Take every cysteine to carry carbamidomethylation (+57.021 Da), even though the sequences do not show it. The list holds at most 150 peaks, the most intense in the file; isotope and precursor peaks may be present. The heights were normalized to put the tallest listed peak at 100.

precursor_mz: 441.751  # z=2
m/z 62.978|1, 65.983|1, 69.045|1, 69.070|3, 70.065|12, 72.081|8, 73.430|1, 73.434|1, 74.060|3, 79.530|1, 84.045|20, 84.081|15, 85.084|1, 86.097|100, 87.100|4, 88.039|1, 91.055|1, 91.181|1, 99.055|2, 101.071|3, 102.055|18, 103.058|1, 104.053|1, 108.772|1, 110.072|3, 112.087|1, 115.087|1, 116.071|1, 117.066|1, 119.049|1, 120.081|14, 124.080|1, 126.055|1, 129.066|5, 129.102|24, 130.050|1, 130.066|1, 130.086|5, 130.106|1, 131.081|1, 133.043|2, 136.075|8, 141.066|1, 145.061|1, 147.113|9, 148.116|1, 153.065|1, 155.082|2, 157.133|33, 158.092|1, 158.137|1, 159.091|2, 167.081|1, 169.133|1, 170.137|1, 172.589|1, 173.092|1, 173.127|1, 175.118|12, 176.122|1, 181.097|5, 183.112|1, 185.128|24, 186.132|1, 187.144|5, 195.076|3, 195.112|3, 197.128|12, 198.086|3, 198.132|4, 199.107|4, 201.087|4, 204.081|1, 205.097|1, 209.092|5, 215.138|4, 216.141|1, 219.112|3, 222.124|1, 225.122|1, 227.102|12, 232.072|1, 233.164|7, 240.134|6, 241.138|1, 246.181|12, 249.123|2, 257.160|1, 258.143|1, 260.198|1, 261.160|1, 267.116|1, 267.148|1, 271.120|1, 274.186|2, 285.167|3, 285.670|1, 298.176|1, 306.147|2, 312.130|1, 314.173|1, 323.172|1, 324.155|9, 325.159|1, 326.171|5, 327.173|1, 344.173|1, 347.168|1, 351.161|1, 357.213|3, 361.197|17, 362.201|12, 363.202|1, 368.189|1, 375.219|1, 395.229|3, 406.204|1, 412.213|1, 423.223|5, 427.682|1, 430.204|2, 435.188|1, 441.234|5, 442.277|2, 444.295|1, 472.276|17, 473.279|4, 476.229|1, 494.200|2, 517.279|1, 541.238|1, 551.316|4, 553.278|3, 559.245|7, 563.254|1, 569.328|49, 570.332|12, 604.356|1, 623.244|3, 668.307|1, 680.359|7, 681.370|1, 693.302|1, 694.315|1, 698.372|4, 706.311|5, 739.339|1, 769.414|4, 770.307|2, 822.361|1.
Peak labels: y1 147.113, y2 246.181, y3 375.219, y4 472.276, y5 569.328, y5++ 285.167, y6 698.372, y7 769.414, b2 185.128, b3 314.173, y1-H2O 129.102, y1-NH3 130.086, y3-H2O 357.213, y5-H2O 551.316, y6-H2O 680.359, a2 157.133, int(AE-CO) 173.092, int(PP) 195.112, int(EP-CO) 199.107, int(AE) 201.087, int(EP-H2O) 209.092, int(EP) 227.102, int(EPP-H2O) 306.147, int(EPP) 324.155, int(PEV) 326.171, int(PPEV) 423.223, immonium P 70.065, immonium V 72.081, immonium E-H2O 84.045, immonium K-NH3 84.081, immonium L/I 86.097, immonium E 102.055, immonium K-NH3 M+1 85.084, immonium L/I M+1 87.100, immonium E M+1 103.058, y1 M+1 148.116, a2 M+1 158.137, b2 M+1 186.132, y5++ M+1 285.670, int(EPP) M+1 325.159, int(PEV) M+1 327.173, y4 M+1 473.279, y5 M+1 570.332
Rank 1: LAEPPEVK - 0.99
Mods: none
Elemental formula: C40H67N9O13
Monoisotopic mass: 881.4858 Da
Protein: SLC30A5_7 (MEDL_24828, A0A8S3RVP8)
Protein positions: 129-136
Species: Mytilus edulis
Measured neutral mass: 881.487 Da
Order not fixed by the main ion series: none

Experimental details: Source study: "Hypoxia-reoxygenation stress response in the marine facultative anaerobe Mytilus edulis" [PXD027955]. The sample is from Mytilus edulis. Recorded for this sample: material: digestive gland mitochondria; extract: phosphoprotein enrichment; treatment: hypoxia-reoxygenation (10 min anoxia, 15 min reoxygenation). Proteolysis was carried out with trypsin. These spectra were measured on Q Exactive.